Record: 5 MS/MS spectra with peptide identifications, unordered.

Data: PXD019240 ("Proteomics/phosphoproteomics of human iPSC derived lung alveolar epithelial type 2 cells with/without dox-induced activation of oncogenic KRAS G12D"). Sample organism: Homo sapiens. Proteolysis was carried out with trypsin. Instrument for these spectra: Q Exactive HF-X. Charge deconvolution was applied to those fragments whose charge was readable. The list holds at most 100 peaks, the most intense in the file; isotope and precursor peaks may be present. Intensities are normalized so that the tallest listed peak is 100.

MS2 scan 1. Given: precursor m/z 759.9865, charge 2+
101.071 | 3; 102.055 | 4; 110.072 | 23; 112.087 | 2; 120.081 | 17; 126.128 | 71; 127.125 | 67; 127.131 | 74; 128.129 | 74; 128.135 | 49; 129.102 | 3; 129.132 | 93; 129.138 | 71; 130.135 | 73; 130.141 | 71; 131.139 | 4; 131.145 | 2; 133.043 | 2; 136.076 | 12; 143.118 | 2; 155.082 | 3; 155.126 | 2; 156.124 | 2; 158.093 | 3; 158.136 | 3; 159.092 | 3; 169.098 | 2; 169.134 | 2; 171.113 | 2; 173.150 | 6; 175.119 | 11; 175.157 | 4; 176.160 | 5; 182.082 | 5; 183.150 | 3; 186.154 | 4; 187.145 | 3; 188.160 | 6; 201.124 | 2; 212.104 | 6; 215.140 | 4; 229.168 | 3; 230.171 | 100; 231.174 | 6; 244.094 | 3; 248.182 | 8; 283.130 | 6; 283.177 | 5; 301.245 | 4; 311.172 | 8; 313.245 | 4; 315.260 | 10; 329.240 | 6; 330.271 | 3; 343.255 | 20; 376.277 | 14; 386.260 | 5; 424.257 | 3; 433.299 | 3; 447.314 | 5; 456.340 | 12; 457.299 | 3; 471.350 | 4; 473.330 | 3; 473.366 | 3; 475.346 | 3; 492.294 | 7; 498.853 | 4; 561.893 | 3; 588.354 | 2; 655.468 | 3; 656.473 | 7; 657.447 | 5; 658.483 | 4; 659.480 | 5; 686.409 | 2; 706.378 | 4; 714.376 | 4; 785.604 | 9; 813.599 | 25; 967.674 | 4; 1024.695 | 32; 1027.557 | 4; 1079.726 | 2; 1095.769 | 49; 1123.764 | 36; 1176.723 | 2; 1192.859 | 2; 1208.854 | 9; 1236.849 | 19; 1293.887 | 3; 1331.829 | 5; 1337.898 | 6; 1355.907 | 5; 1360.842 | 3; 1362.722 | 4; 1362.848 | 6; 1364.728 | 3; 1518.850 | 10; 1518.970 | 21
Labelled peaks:
* 182.082 = y1 +Y
* 283.130 = y2 +T
* 706.378 = y7
* 1176.723 = y9 +LK(+229.16)
* 343.255 = b1 +(+229.16)-L
* 456.340 = b2 +L
* 813.599 = b3 +K(+229.16)
* 967.674 = b5 +PG
* 1024.695 = b6 +G
* 1123.764 = b7 +V
* 1236.849 = b8 +L
* 1337.898 = b9 +T
* 315.260 = a1
* 785.604 = a3
* 1095.769 = a7
* 1208.854 = a8
* 1518.970 = p
* 212.104 = int(PGG)
* 311.172 = int(PGGV)
* 424.257 = int(PGGVL)
* 136.076 = immonium Y
* 230.171 = whole tag
* 126.128 = reporter ion
* 127.125 = reporter ion
* 127.131 = reporter ion
* 128.129 = reporter ion
* 128.135 = reporter ion
* 129.132 = reporter ion
* 129.138 = reporter ion
* 130.135 = reporter ion
* 130.141 = reporter ion
* 131.139 = reporter ion
* 131.145 = reporter ion
* 231.174 = whole tag M+1
Candidate sequences:
* (+229.16)-LLK(+229.16)PGGVLTY (prob. 99%)
Modifications: a TMT 6/10/11-plex tag on the N-terminus and a TMT 6/10/11-plex tag on K3; Precursor error: -0.2 ppm; Explained intensity: 78%; Bonds covered: 8 of 9; Order not shown by the fragments: P4-G5

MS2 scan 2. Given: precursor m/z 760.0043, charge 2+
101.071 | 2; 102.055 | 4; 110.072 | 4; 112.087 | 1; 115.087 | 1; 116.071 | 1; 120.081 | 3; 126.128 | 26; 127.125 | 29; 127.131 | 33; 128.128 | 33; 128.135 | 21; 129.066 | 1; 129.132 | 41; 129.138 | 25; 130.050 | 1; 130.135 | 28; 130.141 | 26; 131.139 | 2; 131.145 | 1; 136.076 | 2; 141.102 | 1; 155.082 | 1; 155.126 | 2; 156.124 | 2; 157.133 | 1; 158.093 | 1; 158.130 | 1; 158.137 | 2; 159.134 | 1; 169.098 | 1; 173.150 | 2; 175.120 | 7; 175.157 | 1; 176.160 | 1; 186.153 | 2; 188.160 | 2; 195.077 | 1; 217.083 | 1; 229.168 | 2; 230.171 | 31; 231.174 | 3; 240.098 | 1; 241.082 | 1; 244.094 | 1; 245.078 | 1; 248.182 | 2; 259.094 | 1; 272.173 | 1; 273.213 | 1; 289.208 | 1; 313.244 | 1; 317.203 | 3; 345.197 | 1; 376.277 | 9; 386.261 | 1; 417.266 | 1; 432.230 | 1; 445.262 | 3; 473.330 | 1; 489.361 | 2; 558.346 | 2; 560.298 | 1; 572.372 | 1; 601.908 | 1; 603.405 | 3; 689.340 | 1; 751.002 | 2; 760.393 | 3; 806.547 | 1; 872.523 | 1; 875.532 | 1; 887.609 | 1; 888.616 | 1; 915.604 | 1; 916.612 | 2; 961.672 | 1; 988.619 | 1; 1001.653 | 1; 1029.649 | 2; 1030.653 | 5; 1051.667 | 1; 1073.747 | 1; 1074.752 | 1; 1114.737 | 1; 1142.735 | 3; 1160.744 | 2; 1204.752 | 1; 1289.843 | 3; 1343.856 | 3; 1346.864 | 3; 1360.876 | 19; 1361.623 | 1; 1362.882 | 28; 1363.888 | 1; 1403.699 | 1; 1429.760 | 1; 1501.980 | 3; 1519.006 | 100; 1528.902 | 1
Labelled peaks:
* 376.277 = y1 +K(+229.16)
* 489.361 = y2 +I
* 603.405 = y3 +N
* 1073.747 = y5 +LK(+229.16)
* 317.203 = b1 +(+229.16)-S
* 445.262 = b2 +Q
* 558.346 = b3 +L
* 915.604 = b4 +K(+229.16)
* 1029.649 = b5 +N
* 1142.735 = b6 +I
* 289.208 = a1
* 417.266 = a2
* 887.609 = a4
* 1001.653 = a5
* 1114.737 = a6
* 101.071 = immonium Q
* 230.171 = whole tag
* 126.128 = reporter ion
* 127.125 = reporter ion
* 127.131 = reporter ion
* 128.128 = reporter ion
* 128.135 = reporter ion
* 129.132 = reporter ion
* 129.138 = reporter ion
* 130.135 = reporter ion
* 130.141 = reporter ion
* 131.139 = reporter ion
* 131.145 = reporter ion
* 231.174 = whole tag M+1
* 888.616 = a4 M+1
* 916.612 = b4 M+1
* 1030.653 = b5 M+1
* 1074.752 = y5 M+1
Candidate sequences:
* (+229.16)-SQLK(+229.16)NIK(+229.16) picked at isotope +1 (prob. 85%)
Modifications: a TMT 6/10/11-plex tag on the N-terminus, a TMT 6/10/11-plex tag on K4 and a TMT 6/10/11-plex tag on K7; Explained intensity: 59%; Bonds covered: 6 of 6; Order not shown by the fragments: none

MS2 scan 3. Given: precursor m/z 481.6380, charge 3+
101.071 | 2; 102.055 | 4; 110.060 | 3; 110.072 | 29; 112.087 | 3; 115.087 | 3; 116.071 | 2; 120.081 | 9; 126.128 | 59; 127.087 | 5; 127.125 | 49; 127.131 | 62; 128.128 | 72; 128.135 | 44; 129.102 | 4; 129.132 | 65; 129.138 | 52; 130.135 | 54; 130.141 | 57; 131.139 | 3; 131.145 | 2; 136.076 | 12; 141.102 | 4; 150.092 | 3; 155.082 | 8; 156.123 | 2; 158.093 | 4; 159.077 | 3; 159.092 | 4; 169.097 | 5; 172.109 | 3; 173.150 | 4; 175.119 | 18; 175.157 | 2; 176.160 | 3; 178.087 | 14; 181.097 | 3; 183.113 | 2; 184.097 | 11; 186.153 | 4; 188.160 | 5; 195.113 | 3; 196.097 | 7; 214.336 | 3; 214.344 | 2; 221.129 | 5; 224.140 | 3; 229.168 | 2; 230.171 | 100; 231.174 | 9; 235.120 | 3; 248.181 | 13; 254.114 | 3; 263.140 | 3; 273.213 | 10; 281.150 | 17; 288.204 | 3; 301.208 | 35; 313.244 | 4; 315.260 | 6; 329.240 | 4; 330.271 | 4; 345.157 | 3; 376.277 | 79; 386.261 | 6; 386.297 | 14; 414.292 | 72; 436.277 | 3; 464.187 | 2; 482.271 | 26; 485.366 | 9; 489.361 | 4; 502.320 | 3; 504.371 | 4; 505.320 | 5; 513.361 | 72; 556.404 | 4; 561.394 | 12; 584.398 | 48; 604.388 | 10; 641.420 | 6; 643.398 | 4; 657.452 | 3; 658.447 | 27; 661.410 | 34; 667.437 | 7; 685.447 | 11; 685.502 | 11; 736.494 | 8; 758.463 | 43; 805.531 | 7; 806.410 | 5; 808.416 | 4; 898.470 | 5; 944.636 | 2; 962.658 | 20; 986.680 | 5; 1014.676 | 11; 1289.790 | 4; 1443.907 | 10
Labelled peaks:
* 376.277 = y1 +K(+229.16)
* 604.388 = y2 +K(+100.02)
* 661.410 = y3 +G
* 758.463 = y4 +P
* 301.208 = b1 +(+229.16)-A
* 414.292 = b2 +L
* 513.361 = b3 +V
* 584.398 = b4 +A
* 685.447 = b5 +T
* 643.398 = y3-H2O
* 667.437 = b5-H2O
* 273.213 = a1
* 386.297 = a2
* 485.366 = a3
* 556.404 = a4
* 657.452 = a5
* 127.087 = int(PG-CO)
* 155.082 = int(PG)
* 230.171 = whole tag
* 126.128 = reporter ion
* 127.125 = reporter ion
* 127.131 = reporter ion
* 128.128 = reporter ion
* 128.135 = reporter ion
* 129.132 = reporter ion
* 129.138 = reporter ion
* 130.135 = reporter ion
* 130.141 = reporter ion
* 131.139 = reporter ion
* 131.145 = reporter ion
* 231.174 = whole tag M+1
Candidate sequences:
* (+229.16)-ALVATPGK(+100.02)K(+229.16) (prob. 90%)
Modifications: a TMT 6/10/11-plex tag on the N-terminus, succinylation on K8 and a TMT 6/10/11-plex tag on K9; Precursor error: +0.8 ppm; Explained intensity: 71%; Bonds covered: 8 of 8; Order not shown by the fragments: none

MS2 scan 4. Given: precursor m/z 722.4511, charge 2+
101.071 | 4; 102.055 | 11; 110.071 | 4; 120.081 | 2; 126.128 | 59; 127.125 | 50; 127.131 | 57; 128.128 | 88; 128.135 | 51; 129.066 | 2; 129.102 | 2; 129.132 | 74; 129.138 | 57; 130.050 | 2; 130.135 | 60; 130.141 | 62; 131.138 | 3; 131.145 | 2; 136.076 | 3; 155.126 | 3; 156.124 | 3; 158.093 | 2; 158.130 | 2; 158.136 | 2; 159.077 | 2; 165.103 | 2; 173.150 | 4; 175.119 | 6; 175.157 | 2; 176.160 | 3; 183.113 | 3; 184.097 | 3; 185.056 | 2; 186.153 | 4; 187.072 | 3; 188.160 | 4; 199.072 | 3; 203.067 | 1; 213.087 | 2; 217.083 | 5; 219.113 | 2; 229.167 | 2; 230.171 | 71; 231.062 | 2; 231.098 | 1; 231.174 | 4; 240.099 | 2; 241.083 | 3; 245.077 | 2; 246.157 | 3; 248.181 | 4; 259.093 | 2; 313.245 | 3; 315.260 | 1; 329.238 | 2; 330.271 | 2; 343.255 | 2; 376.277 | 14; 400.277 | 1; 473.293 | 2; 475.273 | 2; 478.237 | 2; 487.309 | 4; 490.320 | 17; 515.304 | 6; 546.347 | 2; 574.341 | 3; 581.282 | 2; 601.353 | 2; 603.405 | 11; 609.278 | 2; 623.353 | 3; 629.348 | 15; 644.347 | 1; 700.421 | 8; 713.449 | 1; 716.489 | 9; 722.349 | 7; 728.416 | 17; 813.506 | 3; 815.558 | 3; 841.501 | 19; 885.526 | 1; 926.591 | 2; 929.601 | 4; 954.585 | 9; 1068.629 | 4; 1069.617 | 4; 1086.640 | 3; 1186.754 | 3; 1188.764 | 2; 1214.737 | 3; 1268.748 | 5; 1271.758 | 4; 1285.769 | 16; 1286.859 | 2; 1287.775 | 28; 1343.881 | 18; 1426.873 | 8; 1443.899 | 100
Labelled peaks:
* 376.277 = y1 +K(+229.16)
* 490.320 = y2 +N
* 603.405 = y3 +I
* 716.489 = y4 +L
* 815.558 = y5 +V
* 929.601 = y6 +N
* 515.304 = b2 +(+229.16)-GK(+100.02)
* 629.348 = b3 +N
* 728.416 = b4 +V
* 841.501 = b5 +L
* 954.585 = b6 +I
* 1068.629 = b7 +N
* 473.293 = y2-NH3
* 487.309 = a2
* 601.353 = a3
* 700.421 = a4
* 813.506 = a5
* 926.591 = a6
* 713.449 = p-H2O²⁺
* 1443.899 = p
* 230.171 = whole tag
* 126.128 = reporter ion
* 127.125 = reporter ion
* 127.131 = reporter ion
* 128.128 = reporter ion
* 128.135 = reporter ion
* 129.132 = reporter ion
* 129.138 = reporter ion
* 130.135 = reporter ion
* 130.141 = reporter ion
* 131.138 = reporter ion
* 131.145 = reporter ion
* 231.174 = whole tag M+1
Candidate sequences:
* (+229.16)-GK(+100.02)NVLINK(+229.16) (prob. 90%)
Modifications: a TMT 6/10/11-plex tag on the N-terminus, succinylation on K2 and a TMT 6/10/11-plex tag on K8; Precursor error: +1.0 ppm; Explained intensity: 78%; Bonds covered: 6 of 7; Order not shown by the fragments: G1-K2

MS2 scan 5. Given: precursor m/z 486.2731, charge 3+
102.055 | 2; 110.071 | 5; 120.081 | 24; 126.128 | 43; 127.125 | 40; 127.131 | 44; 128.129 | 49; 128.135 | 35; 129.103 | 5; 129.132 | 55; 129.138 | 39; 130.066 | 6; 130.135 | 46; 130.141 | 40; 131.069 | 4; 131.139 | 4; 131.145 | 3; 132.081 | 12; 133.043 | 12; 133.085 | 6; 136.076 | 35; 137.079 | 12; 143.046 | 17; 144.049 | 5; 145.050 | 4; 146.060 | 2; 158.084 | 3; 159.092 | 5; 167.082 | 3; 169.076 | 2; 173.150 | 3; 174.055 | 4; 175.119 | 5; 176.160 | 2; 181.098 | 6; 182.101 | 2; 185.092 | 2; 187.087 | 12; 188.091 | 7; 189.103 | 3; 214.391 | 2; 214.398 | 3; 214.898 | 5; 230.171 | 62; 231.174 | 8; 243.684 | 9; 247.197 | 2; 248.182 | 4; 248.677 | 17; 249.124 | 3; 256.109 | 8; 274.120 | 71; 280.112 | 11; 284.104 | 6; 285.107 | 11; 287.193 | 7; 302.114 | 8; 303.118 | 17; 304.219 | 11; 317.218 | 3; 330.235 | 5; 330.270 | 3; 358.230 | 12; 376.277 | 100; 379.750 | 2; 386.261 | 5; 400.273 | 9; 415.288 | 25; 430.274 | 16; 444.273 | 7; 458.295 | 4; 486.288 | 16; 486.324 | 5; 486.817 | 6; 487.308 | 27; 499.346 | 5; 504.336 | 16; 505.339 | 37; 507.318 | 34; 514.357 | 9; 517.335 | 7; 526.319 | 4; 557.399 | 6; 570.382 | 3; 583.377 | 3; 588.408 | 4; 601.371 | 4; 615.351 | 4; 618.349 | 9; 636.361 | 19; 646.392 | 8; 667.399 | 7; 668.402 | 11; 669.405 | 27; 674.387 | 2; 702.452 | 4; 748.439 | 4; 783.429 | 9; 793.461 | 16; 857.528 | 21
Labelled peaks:
* 376.277 = y1 +K(+229.16)
* 507.318 = y2 +M
* 636.361 = y3 +E
* 783.429 = y4 +F
* 415.288 = b2 +GK(+229.16)
* 514.357 = b3 +V
* 674.387 = b4 +C(+57.02)
* 618.349 = y3-H2O
* 248.677 = b3-H2O²⁺
* 646.392 = a4
* 102.055 = immonium E
* 120.081 = immonium F
* 133.043 = immonium C(cam)
* 230.171 = whole tag
* 126.128 = reporter ion
* 127.125 = reporter ion
* 127.131 = reporter ion
* 128.129 = reporter ion
* 128.135 = reporter ion
* 129.132 = reporter ion
* 129.138 = reporter ion
* 130.135 = reporter ion
* 130.141 = reporter ion
* 131.139 = reporter ion
* 131.145 = reporter ion
* 231.174 = whole tag M+1
Candidate sequences:
* GK(+229.16)VC(+57.02)FEMK(+229.16) (prob. 99%)
Modifications: a TMT 6/10/11-plex tag on K2, carbamidomethylation on C4 and a TMT 6/10/11-plex tag on K8; Precursor error: -0.6 ppm; Explained intensity: 53%; Bonds covered: 6 of 7; Order not shown by the fragments: G1-K2